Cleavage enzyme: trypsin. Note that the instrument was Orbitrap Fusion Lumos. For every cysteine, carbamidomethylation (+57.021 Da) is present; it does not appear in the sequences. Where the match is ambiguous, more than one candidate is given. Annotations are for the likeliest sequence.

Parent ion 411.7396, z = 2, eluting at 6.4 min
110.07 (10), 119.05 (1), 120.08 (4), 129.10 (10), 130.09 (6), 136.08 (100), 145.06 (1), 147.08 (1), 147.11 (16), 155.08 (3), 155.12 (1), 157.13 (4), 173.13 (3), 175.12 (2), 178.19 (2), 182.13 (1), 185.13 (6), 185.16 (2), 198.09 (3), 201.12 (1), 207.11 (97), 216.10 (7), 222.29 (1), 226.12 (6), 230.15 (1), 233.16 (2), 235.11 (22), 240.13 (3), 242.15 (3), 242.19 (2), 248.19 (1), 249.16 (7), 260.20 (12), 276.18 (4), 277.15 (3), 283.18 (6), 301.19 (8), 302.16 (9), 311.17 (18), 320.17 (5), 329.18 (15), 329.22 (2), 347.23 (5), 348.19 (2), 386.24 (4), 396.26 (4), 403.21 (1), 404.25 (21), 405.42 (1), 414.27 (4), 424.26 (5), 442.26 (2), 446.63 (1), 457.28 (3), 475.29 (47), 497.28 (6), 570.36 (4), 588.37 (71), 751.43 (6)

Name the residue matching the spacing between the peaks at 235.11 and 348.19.
The match is leucine or isoleucine (L/I): gap 113.08, residue mass 113.08.

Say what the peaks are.
y1+ 147.11
y2+ 260.20
y3+ 347.23
y4+ 404.25
y5+ 475.29
y6+ 588.37
y7+ 751.43
b2+ 235.11
b3+ 348.19
y1-H2O+ 129.10
y1-NH3+ 130.09
y2-H2O+ 242.19
y3-H2O+ 329.22
y4-H2O+ 386.24
y5-H2O+ 457.28
y6-H2O+ 570.36
a2+ 207.11
int(GS) 145.06
int(LA-CO) 157.13
int(SI-CO) 173.13
int(LA) 185.13
int(AGS-H2O) 198.09
int(SI) 201.12
int(AGS) 216.10
int(LAG) 242.15
int(YL-CO) 249.16
int(YL) 277.15
int(LAGS) 329.18
immonium Y 136.08

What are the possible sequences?
AYLAGSIK (prob. 99%)

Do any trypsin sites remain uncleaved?
No.

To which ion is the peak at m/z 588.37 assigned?
That's y6+ at m/z 588.37, in other words the last 6 residues (LAGSIK), charge 1+.

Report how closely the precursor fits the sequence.
-0.1 ppm, based on a calculated m/z of 411.7396.